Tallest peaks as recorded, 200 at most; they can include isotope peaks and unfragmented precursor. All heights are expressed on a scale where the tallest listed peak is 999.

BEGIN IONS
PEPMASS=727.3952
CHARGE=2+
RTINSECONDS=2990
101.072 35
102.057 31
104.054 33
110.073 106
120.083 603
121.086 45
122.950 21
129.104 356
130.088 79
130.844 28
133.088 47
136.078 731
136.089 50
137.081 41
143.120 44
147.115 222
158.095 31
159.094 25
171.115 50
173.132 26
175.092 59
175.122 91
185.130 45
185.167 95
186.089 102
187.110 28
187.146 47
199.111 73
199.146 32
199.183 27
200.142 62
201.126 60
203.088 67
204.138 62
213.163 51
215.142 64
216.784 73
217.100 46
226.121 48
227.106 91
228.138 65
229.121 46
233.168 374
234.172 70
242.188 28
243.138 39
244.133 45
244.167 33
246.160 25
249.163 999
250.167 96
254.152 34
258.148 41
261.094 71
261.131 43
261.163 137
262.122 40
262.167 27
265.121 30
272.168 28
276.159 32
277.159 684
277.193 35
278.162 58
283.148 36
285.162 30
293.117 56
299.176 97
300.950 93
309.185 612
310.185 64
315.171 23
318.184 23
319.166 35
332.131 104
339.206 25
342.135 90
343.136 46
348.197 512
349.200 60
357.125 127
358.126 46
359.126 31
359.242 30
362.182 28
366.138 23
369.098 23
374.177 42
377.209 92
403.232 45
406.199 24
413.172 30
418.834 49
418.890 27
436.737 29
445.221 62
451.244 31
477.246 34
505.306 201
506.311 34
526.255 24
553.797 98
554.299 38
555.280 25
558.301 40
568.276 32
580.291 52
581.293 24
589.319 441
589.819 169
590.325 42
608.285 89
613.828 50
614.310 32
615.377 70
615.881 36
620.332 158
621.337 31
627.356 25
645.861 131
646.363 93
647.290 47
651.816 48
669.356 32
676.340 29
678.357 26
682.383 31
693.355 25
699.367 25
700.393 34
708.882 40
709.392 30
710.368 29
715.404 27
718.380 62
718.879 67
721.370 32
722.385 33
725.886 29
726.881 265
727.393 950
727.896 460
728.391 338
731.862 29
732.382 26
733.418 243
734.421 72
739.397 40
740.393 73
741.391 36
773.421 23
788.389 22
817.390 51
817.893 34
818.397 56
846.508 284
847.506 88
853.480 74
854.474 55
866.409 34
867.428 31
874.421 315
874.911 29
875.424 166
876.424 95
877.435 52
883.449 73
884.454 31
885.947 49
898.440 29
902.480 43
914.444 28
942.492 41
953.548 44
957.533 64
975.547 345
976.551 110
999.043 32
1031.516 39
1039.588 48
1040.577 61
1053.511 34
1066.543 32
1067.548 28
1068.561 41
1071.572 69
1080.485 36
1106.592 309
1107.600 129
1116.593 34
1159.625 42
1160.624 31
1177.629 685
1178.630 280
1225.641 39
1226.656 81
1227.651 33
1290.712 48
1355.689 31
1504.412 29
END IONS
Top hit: YLAMEILDKTEK (prob. 99%)
Mods: none
Monoisotopic mass: 1452.7534 Da
Backbone bonds with an ion: 11 of 11
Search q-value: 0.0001
Source protein: 16S rRNA (cytosine(967)-C(5))-methyltransferase (rsmB, A0AAW9JV06)
Species: Carnobacterium maltaromaticum
Stretches of unproven order: none
Fragment ions:
m/z 102.057: imm. E
m/z 104.054: imm. M
m/z 129.104: y1-H2O
m/z 130.088: y1-NH3
m/z 136.078: imm. Y
m/z 137.081: imm. Y 13C
m/z 147.115: y1
m/z 175.092: AM-CO internal
m/z 185.130: LA internal
m/z 201.126: LD-CO internal
m/z 203.088: AM internal
m/z 215.142: EI-CO internal
m/z 229.121: LD internal
m/z 243.138: EI internal
m/z 244.133: DK internal
m/z 249.163: a2
m/z 250.167: a2 13C
m/z 258.148: y2-H2O
m/z 261.094: ME internal
m/z 276.159: y2
m/z 277.159: b2
m/z 278.162: b2 13C
m/z 332.131: AME internal
m/z 348.197: b3
m/z 349.200: b3 13C
m/z 374.177: MEI internal
m/z 377.209: y3
m/z 445.221: LAME internal
m/z 505.306: y4
m/z 506.311: y4 13C
m/z 553.797: y9++
m/z 554.299: y9++ 13C
m/z 580.291: a5
m/z 581.293: a5 13C
m/z 589.319: y10++
m/z 589.819: y10++ 13C
m/z 590.325: y10++ 13C2
m/z 608.285: b5
m/z 620.332: y5
m/z 621.337: y5 13C
m/z 645.861: y11++
m/z 646.363: y11++ 13C
m/z 715.404: y6-H2O
m/z 718.380: parent-H2O++
m/z 718.879: parent-NH3++
m/z 721.370: b6
m/z 727.393: parent++
m/z 727.896: parent++ 13C
m/z 733.418: y6
m/z 734.421: y6 13C
m/z 846.508: y7
m/z 847.506: y7 13C
m/z 957.533: y8-H2O
m/z 975.547: y8
m/z 976.551: y8 13C
m/z 1106.592: y9
m/z 1107.600: y9 13C
m/z 1159.625: y10-H2O
m/z 1160.624: y10-H2O 13C
m/z 1177.629: y10
m/z 1178.630: y10 13C
m/z 1290.712: y11

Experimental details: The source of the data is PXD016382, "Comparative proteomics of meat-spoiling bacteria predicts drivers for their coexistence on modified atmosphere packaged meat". Recorded for this sample: material: bacterial cells; medium: meat simulation medium; time: exponential growth phase. Cleavage enzyme: trypsin. Acquisition: HCD on Q Exactive HF-X.